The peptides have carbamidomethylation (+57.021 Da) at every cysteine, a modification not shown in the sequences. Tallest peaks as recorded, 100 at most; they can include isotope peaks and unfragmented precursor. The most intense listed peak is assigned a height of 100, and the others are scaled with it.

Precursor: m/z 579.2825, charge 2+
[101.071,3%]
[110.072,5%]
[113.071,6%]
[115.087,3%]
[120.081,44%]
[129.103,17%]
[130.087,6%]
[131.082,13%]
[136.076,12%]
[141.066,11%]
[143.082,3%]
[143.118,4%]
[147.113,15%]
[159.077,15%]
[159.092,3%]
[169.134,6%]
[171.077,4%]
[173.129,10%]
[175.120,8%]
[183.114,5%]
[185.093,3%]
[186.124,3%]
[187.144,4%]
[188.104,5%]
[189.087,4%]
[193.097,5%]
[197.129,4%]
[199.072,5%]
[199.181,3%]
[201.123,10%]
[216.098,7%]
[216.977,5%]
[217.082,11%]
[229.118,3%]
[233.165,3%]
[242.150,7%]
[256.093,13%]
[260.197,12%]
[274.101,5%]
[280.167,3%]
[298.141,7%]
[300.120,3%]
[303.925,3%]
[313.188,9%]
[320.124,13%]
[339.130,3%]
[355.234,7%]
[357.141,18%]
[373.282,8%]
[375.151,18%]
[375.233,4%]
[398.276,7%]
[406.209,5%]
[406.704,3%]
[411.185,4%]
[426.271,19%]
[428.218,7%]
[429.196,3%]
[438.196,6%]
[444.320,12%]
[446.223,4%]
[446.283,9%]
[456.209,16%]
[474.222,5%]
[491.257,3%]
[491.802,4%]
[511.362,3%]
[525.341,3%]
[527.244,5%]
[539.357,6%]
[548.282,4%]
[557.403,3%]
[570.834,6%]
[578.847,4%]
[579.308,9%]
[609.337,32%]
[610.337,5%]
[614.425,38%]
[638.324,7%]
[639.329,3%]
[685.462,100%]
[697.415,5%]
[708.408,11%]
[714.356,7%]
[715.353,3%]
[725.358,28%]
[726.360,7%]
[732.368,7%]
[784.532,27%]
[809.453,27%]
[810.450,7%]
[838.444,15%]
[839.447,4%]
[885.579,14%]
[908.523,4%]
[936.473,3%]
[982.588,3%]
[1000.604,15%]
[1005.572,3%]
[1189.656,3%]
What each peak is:
  175.120 y1+ +R
  491.257 y4+ +QTS
  638.324 y5+ +F
  725.358 y6+ +S
  838.444 y7+ +L
  320.124 b3+ +DGF
  101.071 imm Q
  120.081 imm F
  639.329 y5+ 13C
  726.360 y6+ 13C
  839.447 y7+ 13C
Ranking:
* DGFLSFQTSR (0.90)
Mods: none | Formula: C51H76N14O17 | Calculated monoisotopic mass: 1156.5513 Da | Error: -0.7 ppm | Backbone bonds with an ion: 5 of 9 | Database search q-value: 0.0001 | Observed mass: 1156.550 Da | Stretches of unproven order: D1-F3, Q7-S9
Another precursor seems to contribute: GTDTVAGIALIK [z=2] - y1+ 147.113, b2+ 159.077, y2+ 260.197, y3+ 373.282, b4+ 375.151, y4+ 444.320, b5+ 474.222, y5+ 557.403, y6+ 614.425, y7+ 685.462, y8+ 784.532, y9+ 885.579, y10+ 1000.604

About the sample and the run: The sample comes from Mus musculus. Cleavage enzyme: trypsin. MS/MS on Q Exactive HF-X, fragmentation by HCD.